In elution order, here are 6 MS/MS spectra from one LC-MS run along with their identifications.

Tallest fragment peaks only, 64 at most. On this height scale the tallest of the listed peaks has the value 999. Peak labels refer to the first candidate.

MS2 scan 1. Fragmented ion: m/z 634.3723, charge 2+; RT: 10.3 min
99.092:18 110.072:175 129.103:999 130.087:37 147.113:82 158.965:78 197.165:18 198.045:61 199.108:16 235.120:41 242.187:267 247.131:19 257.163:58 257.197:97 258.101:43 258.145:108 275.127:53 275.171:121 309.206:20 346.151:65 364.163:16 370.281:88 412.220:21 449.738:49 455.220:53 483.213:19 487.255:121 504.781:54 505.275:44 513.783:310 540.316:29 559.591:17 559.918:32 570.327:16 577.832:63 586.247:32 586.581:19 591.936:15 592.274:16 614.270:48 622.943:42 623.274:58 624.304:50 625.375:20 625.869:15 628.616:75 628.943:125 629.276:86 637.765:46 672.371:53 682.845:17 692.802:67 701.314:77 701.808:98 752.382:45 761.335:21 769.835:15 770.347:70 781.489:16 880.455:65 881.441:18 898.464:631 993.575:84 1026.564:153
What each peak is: 129.103 (y1-H2O), 130.087 (y1-NH3), 147.113 (y1), 242.187 (b2), 257.163 (y2-H2O), 257.197 (internal KK), 258.145 (y2-NH3), 275.171 (y2), 370.281 (b3), 412.220 (internal KPEG), 449.738 (y8^2), 487.255 (y4), 504.781 (y9-H2O^2), 505.275 (y9-NH3^2), 513.783 (y9^2), 577.832 (y10^2), 624.304 (internal PEGKPD), 625.375 (prec-H2O^2), 625.869 (prec-NH3^2), 672.371 (y6), 781.489 (b7), 880.455 (y8-H2O), 881.441 (y8-NH3), 898.464 (y8), 993.575 (b9), 1026.564 (y9)
Sequence: IKKPEGKPDQK (prob. 99%)
Calculated monoisotopic mass: 1266.7296 Da; Intensity explained: 67%; Cleavages seen: 7 of 10; From protein: Matrin-3 (MATR3, P43243); Species: Homo sapiens; Order not fixed by the main ion series: P4-E5, G6-K7, P8-D9

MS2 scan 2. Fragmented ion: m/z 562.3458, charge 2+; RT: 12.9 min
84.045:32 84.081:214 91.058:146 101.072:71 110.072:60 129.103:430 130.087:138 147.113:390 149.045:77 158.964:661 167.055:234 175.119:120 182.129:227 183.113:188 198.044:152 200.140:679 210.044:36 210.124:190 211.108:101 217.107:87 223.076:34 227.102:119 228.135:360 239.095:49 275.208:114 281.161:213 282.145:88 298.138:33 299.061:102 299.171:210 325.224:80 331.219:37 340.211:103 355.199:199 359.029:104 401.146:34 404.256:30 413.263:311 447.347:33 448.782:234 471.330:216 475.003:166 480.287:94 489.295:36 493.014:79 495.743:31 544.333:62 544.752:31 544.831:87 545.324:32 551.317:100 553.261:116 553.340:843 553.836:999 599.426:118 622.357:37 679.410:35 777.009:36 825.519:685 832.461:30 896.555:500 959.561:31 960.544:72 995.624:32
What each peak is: 84.045 (Imm-E-H2O), 84.081 (Imm-K-NH3), 101.072 (a1), 129.103 (y1-H2O), 130.087 (y1-NH3), 147.113 (y1), 200.140 (a2), 210.124 (b2-H2O), 211.108 (b2-NH3), 227.102 (internal PE), 228.135 (b2), 275.208 (y2), 281.161 (b3-H2O), 282.145 (b3-NH3), 298.138 (internal APE), 299.171 (b3), 325.224 (internal KPV), 355.199 (internal PEK), 404.256 (y7-H2O^2), 413.263 (y7^2), 448.782 (y8^2), 471.330 (y4), 480.287 (b9-H2O^2), 489.295 (b9^2), 551.317 (internal PEKPV), 553.340 (prec-H2O^2), 553.836 (prec-NH3^2), 599.426 (y5), 679.410 (internal PEKPVK), 825.519 (y7), 832.461 (b8-NH3), 896.555 (y8), 959.561 (b9-H2O), 960.544 (b9-NH3), 995.624 (y9)
Sequence: QVAPEKPVKK (prob. 99%)
Calculated monoisotopic mass: 1122.6761 Da; Intensity explained: 72%; Cleavages seen: 7 of 9; From protein: Activated RNA polymerase II transcriptional coactivator p15 (SUB1, P53999); Species: Homo sapiens; Order not fixed by the main ion series: P4-E5, P7-V8

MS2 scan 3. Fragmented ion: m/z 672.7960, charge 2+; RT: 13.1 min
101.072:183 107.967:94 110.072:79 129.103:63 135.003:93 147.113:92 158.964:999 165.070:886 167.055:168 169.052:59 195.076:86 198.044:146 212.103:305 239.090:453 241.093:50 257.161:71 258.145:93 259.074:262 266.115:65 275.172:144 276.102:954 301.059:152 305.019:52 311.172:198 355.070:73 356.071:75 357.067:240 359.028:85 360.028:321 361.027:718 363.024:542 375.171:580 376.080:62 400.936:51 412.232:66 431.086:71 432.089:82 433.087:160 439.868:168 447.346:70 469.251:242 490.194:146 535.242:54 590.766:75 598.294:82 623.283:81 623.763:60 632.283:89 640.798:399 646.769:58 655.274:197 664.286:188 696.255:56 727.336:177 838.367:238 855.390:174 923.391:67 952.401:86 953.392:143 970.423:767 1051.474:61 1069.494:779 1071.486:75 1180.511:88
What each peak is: 101.072 (Imm-Q), 110.072 (Imm-H), 129.103 (y1-H2O), 147.113 (y1), 212.103 (b2-CH4SO), 257.161 (y2-H2O), 258.145 (y2-NH3), 259.074 (b2-NH3), 275.172 (y2), 276.102 (b2), 311.172 (b3-CH4SO), 375.171 (b3), 412.232 (y3), 469.251 (y4), 490.194 (b4), 535.242 (y9^2), 590.766 (y10-NH3^2), 598.294 (y5), 640.798 (prec-CH4SO^2), 664.286 (prec-NH3^2), 727.336 (y6), 838.367 (y7-NH3), 855.390 (y7), 952.401 (y8-H2O), 953.392 (y8-NH3), 970.423 (y8), 1051.474 (y9-H2O), 1069.494 (y9), 1180.511 (y10-NH3)
Sequence: M[+15.9949]QVDQEEGHQK (prob. 99%)
Calculated monoisotopic mass: 1343.5776 Da; Intensity explained: 50%; Cleavages seen: 9 of 10; From protein: Heat shock 70 kDa protein 4L (HSPA4L, O95757); Species: Homo sapiens; Order not fixed by the main ion series: M1-Q2

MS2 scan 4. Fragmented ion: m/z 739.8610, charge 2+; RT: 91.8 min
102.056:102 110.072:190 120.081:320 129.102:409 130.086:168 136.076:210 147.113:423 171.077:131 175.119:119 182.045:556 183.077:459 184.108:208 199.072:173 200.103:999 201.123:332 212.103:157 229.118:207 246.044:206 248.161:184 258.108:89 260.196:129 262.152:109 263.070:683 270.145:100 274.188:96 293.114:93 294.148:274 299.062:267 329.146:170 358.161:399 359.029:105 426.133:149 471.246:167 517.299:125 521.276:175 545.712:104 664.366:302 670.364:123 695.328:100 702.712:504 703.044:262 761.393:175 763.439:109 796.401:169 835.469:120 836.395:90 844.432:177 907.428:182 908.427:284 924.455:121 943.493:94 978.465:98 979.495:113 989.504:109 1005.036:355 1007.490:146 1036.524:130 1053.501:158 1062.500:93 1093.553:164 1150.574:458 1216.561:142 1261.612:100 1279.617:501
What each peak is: 102.056 (Imm-E), 120.081 (Imm-F), 129.102 (y1-H2O), 130.086 (y1-NH3), 147.113 (y1), 183.077 (b2-NH3), 200.103 (b2), 260.196 (y2), 329.146 (b3), 517.299 (y4), 664.366 (y5), 763.439 (y6), 1036.524 (y9), 1093.553 (y10), 1150.574 (y11), 1261.612 (y12-H2O), 1279.617 (y12)
Sequence: AQEGGGSEVFQELK (prob. 99%)
Calculated monoisotopic mass: 1477.7049 Da; Intensity explained: 36%; Cleavages seen: 9 of 13; From protein: Protein FAM98A (FAM98A, Q8NCA5); Species: Homo sapiens; Order not fixed by the main ion series: A1-Q2, G6-E8, Q11-E12
Another precursor seems to contribute: DM[+15.9949]YEQFQNIM[+15.9949]K/2 at m/z 739.82, with 263.070 (b2), 294.148 (y2), 426.133 (b3), 521.276 (y4), 796.401 (y6), 924.455 (y7), 1053.501 (y8), 1216.561 (y9)

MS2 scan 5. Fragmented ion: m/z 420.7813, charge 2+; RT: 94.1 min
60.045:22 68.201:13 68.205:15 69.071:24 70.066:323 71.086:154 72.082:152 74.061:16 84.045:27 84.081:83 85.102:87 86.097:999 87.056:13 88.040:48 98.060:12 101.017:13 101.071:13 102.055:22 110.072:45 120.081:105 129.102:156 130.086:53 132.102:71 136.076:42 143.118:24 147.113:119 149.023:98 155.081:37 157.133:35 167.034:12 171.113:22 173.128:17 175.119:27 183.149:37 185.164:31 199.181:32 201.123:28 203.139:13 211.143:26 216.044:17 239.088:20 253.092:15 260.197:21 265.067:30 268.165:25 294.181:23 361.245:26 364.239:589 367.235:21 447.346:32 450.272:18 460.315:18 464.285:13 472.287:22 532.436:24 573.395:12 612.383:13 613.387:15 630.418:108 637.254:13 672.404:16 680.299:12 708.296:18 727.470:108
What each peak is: 70.066 (Imm-P), 72.082 (Imm-V), 74.061 (Imm-T), 84.081 (Imm-K-NH3), 86.097 (Imm-L/I), 129.102 (y1-H2O), 130.086 (y1-NH3), 143.118 (internal GL-CO), 147.113 (y1), 155.081 (internal PG), 171.113 (internal GL), 173.128 (internal VT-CO), 183.149 (a2), 201.123 (internal VT), 211.143 (b2), 260.197 (y2), 268.165 (b3), 361.245 (y3), 364.239 (y7^2), 367.235 (internal PGLV), 460.315 (y4), 573.395 (y5), 613.387 (y6-NH3), 630.418 (y6), 727.470 (y7)
Sequence: IPGLVTLK (prob. 99%)
Calculated monoisotopic mass: 839.5480 Da; Intensity explained: 71%; Cleavages seen: 7 of 7; From protein: Protein TASOR (TASOR, Q9UK61); Species: Homo sapiens; Order not fixed by the main ion series: none

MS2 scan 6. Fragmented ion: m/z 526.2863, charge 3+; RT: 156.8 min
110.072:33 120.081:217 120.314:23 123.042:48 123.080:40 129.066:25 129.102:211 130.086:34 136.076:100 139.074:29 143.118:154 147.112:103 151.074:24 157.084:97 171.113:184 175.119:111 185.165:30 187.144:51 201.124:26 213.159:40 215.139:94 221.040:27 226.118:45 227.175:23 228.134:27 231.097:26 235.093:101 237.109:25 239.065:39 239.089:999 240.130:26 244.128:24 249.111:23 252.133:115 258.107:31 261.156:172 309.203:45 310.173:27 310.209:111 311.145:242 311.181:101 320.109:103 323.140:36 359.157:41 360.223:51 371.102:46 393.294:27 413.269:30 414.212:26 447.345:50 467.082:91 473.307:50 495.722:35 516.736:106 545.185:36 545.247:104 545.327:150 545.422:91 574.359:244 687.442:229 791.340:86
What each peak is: 129.102 (y1-H2O), 130.086 (y1-NH3), 143.118 (a2), 147.112 (y1), 171.113 (b2), 244.128 (y2-NH3), 261.156 (y2), 320.109 (b3), 359.157 (internal TEQ), 360.223 (y3), 473.307 (y4), 574.359 (y5), 687.442 (y6), 791.340 (b7)
Sequence: VAC[+45.9877]ITEQVLTLVNK (prob. 99%)
Calculated monoisotopic mass: 1575.8364 Da; Intensity explained: 30%; Cleavages seen: 9 of 13; From protein: Dolichyl-diphosphooligosaccharide--protein glycosyltransferase subunit 1 (RPN1, P04843); Species: Homo sapiens; Order not fixed by the main ion series: V1-A2, I4-Q7

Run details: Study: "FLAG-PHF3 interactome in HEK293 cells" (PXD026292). The sample derives from Homo sapiens. Conditions of this sample: strain: HEK293T; material: cells (anti-FLAG immunoprecipitate); time: 48 h after transfection. The proteins were cleaved with trypsin. Tandem mass spectra were obtained on Q Exactive by means of HCD fragmentation.